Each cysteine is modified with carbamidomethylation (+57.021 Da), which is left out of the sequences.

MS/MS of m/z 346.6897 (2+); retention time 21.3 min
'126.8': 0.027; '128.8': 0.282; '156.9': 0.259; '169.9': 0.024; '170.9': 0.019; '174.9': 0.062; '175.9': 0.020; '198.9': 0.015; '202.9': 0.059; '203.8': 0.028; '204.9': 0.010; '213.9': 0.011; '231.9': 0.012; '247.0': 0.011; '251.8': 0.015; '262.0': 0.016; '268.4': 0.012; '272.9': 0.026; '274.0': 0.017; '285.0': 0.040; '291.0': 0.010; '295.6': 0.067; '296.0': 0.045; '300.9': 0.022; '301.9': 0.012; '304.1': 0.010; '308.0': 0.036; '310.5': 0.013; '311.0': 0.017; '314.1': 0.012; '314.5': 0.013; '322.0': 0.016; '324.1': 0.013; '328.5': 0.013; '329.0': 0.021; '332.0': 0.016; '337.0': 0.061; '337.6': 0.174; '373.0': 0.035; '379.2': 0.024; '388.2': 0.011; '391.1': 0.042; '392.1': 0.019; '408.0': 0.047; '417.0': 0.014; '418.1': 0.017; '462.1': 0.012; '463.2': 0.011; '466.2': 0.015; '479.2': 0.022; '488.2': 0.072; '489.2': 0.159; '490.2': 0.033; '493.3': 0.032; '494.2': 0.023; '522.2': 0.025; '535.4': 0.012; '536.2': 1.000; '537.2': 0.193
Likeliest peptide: LGGGFGGK (prob. 0.55) / IGGGFGGK (prob. 0.10) / none of these (prob. 0.35)
Interpreted peaks for the first candidate:
285.0 b4
337.6 p-H2O++
391.1 y4-NH3
408.0 y4
489.2 b6
490.2 b6 M+1
522.2 y6

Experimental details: Taxon: Rhizobium cf. leguminosarum. Recorded for this sample: material: whole cell lysate; treatment: sulfoquinovose. Digested with trypsin. Peptides were fragmented with CID and the spectra were recorded on LTQ Orbitrap Elite. Fragment masses are of low resolution, good to about 0.5 m/z.